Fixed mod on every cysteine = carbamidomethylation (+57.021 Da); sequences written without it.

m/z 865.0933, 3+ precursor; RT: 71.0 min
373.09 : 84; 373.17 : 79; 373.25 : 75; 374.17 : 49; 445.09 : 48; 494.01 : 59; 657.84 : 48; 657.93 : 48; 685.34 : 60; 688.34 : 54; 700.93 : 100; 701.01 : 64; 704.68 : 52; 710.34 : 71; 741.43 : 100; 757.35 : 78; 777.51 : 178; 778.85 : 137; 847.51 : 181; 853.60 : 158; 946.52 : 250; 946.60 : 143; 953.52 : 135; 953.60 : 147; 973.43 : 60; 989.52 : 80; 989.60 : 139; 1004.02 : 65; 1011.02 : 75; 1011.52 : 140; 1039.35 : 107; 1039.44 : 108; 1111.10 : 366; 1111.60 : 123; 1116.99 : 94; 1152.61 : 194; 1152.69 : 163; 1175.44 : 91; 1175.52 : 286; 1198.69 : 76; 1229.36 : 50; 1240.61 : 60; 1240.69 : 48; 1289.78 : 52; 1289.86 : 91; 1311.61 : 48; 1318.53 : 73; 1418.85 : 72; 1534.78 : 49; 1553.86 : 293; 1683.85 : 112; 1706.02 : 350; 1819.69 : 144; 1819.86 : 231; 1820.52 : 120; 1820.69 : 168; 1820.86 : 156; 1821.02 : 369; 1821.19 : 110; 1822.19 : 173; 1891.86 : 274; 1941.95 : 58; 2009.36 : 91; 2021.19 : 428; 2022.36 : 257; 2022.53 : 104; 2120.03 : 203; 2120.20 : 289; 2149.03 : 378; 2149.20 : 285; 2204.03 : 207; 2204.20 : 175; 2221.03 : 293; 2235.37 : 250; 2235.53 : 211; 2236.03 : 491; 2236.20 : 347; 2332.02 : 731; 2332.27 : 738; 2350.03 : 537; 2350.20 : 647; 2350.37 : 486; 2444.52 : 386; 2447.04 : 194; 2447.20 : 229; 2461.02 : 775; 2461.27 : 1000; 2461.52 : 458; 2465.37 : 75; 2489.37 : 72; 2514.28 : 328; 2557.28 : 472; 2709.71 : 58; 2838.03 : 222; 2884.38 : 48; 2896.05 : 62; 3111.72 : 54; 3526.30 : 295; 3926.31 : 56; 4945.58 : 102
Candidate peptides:
1. DQNSQEAHESIRPTNIWLTPEK: 99%
Precursor mass error: +0.5 ppm | Share of listed intensity explained: 33% | Backbone bonds with an ion: 13 of 21 | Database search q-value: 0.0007
Fragment matches: 373.09 [y3], 1198.69 [y10], 1683.85 [y14], 1821.02 [y15], 1891.86 [y16], 946.52 [y16++], 2021.19 [y17], 1011.02 [y17++], 2149.03 [y18], 2236.03 [y19], 2350.20 [y20], 1175.52 [y20++], 445.09 [b4], 1039.44 [b9], 1004.02 [b17++], 2120.20 [b18], 2221.03 [b19], 1111.10 [b19++], 741.43 [b19+++], 2447.20 [b21], 2461.27 [y21-NH3], 685.34 [b6-NH3], 2204.03 [b19-NH3], 2022.36 [y17 isotope]

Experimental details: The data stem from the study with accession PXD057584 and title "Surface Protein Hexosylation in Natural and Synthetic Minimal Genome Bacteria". The study covers Mycoplasmoides genitalium G37 and Mycoplasma mycoides subsp. capri str. GM12. Proteolysis was carried out with trypsin. The instrument was LTQ Orbitrap Velos Pro. Expect fragment mass errors of up to 0.5 m/z.